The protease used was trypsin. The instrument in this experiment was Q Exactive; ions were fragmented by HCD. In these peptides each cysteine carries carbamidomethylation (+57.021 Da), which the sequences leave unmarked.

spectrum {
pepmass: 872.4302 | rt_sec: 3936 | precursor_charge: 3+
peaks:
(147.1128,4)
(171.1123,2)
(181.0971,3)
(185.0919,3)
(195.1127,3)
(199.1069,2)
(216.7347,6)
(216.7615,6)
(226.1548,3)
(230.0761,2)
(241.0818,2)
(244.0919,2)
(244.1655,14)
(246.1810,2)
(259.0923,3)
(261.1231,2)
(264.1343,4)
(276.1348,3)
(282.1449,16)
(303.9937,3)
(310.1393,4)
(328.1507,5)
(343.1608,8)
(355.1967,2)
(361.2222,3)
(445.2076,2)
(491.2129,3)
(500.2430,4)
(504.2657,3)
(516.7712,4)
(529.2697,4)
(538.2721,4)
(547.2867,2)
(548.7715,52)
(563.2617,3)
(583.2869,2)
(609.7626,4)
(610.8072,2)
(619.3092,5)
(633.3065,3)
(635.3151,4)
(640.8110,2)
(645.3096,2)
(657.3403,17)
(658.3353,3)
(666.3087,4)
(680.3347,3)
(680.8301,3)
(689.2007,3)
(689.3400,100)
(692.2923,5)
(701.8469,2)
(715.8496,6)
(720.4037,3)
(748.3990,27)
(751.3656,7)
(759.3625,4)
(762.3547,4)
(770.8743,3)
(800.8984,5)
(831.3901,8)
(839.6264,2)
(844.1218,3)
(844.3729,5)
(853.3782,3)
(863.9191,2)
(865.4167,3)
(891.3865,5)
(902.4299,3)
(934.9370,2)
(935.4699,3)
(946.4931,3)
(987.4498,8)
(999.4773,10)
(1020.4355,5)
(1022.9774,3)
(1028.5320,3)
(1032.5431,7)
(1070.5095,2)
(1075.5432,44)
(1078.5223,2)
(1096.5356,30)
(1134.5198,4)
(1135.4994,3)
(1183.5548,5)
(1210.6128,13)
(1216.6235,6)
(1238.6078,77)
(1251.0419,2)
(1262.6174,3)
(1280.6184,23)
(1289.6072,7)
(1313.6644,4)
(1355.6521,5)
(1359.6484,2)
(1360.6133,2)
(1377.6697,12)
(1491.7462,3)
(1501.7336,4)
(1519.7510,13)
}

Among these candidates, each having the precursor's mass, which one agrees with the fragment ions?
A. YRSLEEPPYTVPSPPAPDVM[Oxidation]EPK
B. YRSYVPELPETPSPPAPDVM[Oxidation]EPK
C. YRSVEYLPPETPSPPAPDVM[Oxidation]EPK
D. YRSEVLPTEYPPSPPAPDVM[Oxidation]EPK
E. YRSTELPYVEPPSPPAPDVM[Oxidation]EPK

The answer is D. Ion types: b and y; matched: 13 for A, 13 for B, 14 for C, 22 for D and 16 for E.

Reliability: very high
Assignments:
| m/z | ion |
|---|---|
| 147.11 | y1 |
| 171.11 | internal-PT-CO |
| 181.10 | internal-PT-H2O |
| 185.09 | internal-PS |
| 195.11 | internal-PP |
| 199.11 | internal-PT |
| 226.15 | y2-H2O |
| 244.17 | y2 |
| 261.12 | internal-YP |
| 264.13 | internal-PPS-H2O |
| 282.14 | internal-PPS |
| 310.14 | internal-PTE-H2O |
| 328.15 | internal-PTE |
| 355.20 | y3-H2O |
| 445.21 | internal-YPPS |
| 491.21 | internal-PTEY |
| 500.24 | y9++ |
| 516.77 | y10-CH4SO++ |
| 529.27 | b9-H2O++ |
| 538.27 | b9++ |
| 547.29 | internal-PPSPPA |
| 548.77 | y10++ |
| 583.29 | y11-H2O++ |
| 610.81 | b10-H2O++ |
| 619.31 | y5 |
| 635.32 | b5 |
| 640.81 | y12++ |
| 657.34 | y13-CH4SO++ |
| 680.33 | y13-H2O++ |
| 680.83 | y13-NH3++ |
| 689.34 | y13++ |
| 720.40 | a6 |
| 748.40 | b6 |
| 751.37 | b13-H2O++ |
| 762.35 | y14-NH3++ |
| 770.87 | y14++ |
| 831.39 | y7 |
| 902.43 | y8 |
| 946.49 | b8 |
| 999.48 | y9 |
| 1075.54 | b9 |
| 1078.52 | y10-H2O |
| 1096.54 | y10 |
| 1183.55 | y11 |
| 1210.61 | a10 |
| 1216.62 | y12-CH4SO |
| 1238.61 | b10 |
| 1262.62 | y12-H2O |
| 1280.62 | y12 |
| 1359.65 | y13-H2O |
| 1377.67 | y13 |
| 1491.75 | a13 |
| 1501.73 | b13-H2O |
| 1519.75 | b13 |